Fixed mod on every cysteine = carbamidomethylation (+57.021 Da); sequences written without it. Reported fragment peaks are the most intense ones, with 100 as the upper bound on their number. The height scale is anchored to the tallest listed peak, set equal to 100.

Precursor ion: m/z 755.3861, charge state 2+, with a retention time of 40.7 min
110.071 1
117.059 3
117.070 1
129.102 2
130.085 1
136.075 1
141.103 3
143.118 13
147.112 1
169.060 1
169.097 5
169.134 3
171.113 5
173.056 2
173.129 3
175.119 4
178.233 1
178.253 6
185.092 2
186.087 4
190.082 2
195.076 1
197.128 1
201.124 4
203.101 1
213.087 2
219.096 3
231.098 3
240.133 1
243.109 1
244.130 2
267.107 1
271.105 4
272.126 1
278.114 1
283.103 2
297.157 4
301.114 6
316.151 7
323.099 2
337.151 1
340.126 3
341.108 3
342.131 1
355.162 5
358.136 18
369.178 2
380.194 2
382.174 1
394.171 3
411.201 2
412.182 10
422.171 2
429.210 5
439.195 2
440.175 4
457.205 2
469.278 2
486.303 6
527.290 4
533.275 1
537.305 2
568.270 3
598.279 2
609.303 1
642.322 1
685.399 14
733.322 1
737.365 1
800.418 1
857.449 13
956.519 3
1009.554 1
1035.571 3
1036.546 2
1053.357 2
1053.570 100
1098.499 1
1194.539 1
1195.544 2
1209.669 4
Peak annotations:
169.134  int VP-CO
173.056  b(2)
175.119  y(1)
186.087  int GQ
197.128  int VP
243.109  int GQG
272.126  int VGD
283.103  b(3)-H2O
297.157  int AQP
301.114  b(3)
340.126  b(4)-H2O
341.108  b(4)-NH3
358.136  b(4)
369.178  int PVGD
412.182  int DAQP
429.210  a(5)
439.195  b(5)-H2O
440.175  b(5)-NH3
457.205  b(5)
469.278  y(4)-NH3
486.303  y(4)
527.290  y(10)++
568.270  int PVGDAQ
685.399  y(6)
857.449  y(8)
956.519  y(9)
1036.546  y(10)-NH3
1053.570  y(10)
1209.669  y(12)
Peptide call: DGQGVPVGDAQPTIR (near certain, 99%)
Modified residues: none
Share of listed intensity explained: 65%
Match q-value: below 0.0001
Order not fixed by the main ion series: D1-G2, G8-D9, A10-Q11, P12-I14

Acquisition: The biological source of the sample is Moorella thermoacetica ATCC 39073. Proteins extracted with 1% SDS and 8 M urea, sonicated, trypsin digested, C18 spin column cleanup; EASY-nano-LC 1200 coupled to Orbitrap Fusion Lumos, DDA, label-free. Digestion was done with trypsin. Spectra were recorded on Orbitrap Fusion Lumos using HCD fragmentation.